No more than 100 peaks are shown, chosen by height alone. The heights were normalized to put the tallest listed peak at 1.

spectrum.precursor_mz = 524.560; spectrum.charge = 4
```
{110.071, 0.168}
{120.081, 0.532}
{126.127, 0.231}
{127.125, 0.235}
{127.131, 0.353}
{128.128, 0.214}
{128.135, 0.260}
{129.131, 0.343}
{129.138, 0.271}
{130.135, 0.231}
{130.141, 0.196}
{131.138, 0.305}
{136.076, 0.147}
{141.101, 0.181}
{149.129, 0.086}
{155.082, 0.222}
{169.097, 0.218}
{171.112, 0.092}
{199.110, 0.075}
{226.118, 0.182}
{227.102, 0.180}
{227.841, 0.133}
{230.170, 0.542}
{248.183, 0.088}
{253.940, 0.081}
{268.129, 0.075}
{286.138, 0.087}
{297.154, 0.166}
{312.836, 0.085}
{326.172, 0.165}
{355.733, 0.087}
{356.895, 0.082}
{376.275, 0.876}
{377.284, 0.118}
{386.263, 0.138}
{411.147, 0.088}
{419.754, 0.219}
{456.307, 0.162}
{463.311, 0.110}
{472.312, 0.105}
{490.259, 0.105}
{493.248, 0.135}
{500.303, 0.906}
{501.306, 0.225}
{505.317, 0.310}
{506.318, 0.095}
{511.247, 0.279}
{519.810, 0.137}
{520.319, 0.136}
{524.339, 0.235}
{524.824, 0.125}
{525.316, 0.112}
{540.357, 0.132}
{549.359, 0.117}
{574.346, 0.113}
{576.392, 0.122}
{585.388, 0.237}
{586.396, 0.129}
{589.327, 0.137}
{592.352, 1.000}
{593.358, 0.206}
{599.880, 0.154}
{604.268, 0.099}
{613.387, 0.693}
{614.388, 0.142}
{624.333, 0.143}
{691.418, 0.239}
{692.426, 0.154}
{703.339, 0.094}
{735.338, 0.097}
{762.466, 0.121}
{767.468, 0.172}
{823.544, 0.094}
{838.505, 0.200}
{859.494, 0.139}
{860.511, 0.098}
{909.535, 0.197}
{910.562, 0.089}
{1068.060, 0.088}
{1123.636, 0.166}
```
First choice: [TMT6plex]-GVNLPGAAVDLPAVSEK[TMT6plex]
Reliability: 0.99
Modified residues: a TMT 6/10/11-plex tag on the N-terminus and a TMT 6/10/11-plex tag on K17
Elemental formula: C88[13C]8H161N21[15N]2O28
Monoisotopic mass: 2094.2090 Da
Explained intensity: 70%
Species: Homo sapiens
Neutral mass: 2094.211 Da
Fragment annotation:
  592.35 y3
  500.30 b3
  376.28 y1
  613.39 b4
  230.17 tag ion
  127.13 tag reporter
  129.13 tag reporter
  505.32 y2
  131.14 tag reporter
  511.25 internal PGAAVD
  129.14 tag reporter
  128.14 tag reporter
  691.42 y4
  585.39 a4
  127.13 tag reporter
  126.13 tag reporter
  130.14 tag reporter
  501.31 b3 13C
  155.08 internal PG
  169.10 internal PA
  128.13 tag reporter
  593.36 y3 13C
  838.51 b7
  909.54 b8
  130.14 tag reporter
  226.12 internal PGA
  141.10 internal PA-CO
  767.47 b6
  1123.64 b10
  297.15 internal PGAA
  326.17 internal DLP
  692.43 y4 13C
  614.39 b4 13C
  859.49 y6
  386.26 b2
  586.40 a4 13C
  762.47 y5
  574.35 y3-H2O
  472.31 a3
  506.32 y2 13C
  171.11 internal AV
  286.14 internal AVD

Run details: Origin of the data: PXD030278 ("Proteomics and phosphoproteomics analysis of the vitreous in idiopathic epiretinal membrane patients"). The origin of the sample is Homo sapiens. Experimental condition: material: vitreous humor. The peptides result from digestion with trypsin. These are HCD spectra acquired on Orbitrap Exploris 480.